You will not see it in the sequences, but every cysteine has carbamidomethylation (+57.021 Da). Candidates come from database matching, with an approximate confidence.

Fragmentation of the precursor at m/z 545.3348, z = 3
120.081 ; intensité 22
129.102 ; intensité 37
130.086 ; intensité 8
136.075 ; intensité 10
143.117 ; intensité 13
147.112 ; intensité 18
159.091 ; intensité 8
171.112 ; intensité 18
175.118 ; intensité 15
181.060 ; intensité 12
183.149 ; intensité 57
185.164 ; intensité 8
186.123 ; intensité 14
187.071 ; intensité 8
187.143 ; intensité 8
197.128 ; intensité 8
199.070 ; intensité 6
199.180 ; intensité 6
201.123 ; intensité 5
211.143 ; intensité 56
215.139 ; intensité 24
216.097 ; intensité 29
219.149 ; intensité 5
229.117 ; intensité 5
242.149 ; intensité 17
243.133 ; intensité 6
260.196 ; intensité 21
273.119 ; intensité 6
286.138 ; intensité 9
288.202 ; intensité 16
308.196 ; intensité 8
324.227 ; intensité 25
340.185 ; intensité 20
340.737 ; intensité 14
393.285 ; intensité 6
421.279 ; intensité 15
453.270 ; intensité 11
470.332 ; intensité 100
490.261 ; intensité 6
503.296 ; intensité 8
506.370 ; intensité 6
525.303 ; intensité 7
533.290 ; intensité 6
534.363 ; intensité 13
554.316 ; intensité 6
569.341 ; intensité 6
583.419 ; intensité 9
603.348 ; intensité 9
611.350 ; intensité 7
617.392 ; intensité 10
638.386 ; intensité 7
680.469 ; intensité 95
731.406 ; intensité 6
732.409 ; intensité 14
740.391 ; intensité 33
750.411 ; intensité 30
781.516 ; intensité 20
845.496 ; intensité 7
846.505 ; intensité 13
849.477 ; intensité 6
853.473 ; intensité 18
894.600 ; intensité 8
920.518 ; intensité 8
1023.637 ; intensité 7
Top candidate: SQGKPIELTPLPLLK
Posterior probability: 99%
Could also be: none
Mods: none
Precursor error: +0.7 ppm
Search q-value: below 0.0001
Protein match: Serine/threonine-protein phosphatase 2A 56 kDa regulatory subunit epsilon isoform (Ppp2r5e, Q61151)
Residues: 38-52
Taxon: Mus musculus
Precursor neutral mass: 1632.983 Da
Stretches of unproven order: S1-Q2, P5-I6
Matched peaks:
| m/z | ion |
|---|---|
| 129.10 | y1-H2O |
| 130.09 | y1-NH3 |
| 147.11 | y1 |
| 183.15 | internal PI-CO |
| 186.12 | internal GK |
| 187.14 | y3++ |
| 197.13 | internal LT-H2O |
| 199.07 | b2-NH3 |
| 211.14 | internal PI |
| 215.14 | internal LT |
| 216.10 | b2 |
| 243.13 | internal IE |
| 260.20 | y2 |
| 273.12 | b3 |
| 308.20 | internal PLP |
| 324.23 | internal LPL |
| 340.19 | internal PIE |
| 340.74 | y6++ |
| 421.28 | internal PLPL |
| 453.27 | internal PIEL |
| 470.33 | y4 |
| 534.36 | internal PLPLL |
| 554.32 | internal PIELT |
| 583.42 | y5 |
| 611.35 | b6 |
| 617.39 | y11++ |
| 680.47 | y6 |
| 740.39 | b7 |
| 781.52 | y7 |
| 853.47 | b8 |
| 894.60 | y8 |
| 1023.64 | y9 |

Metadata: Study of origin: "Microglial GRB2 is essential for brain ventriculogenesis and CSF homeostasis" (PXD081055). The material is from Mus musculus. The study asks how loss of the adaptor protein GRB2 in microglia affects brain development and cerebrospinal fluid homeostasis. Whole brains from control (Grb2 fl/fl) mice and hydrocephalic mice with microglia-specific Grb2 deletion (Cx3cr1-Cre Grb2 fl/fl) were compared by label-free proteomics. Proteins were proteolysed with trypsin. Fragmentation by HCD; spectra measured on Q Exactive Plus.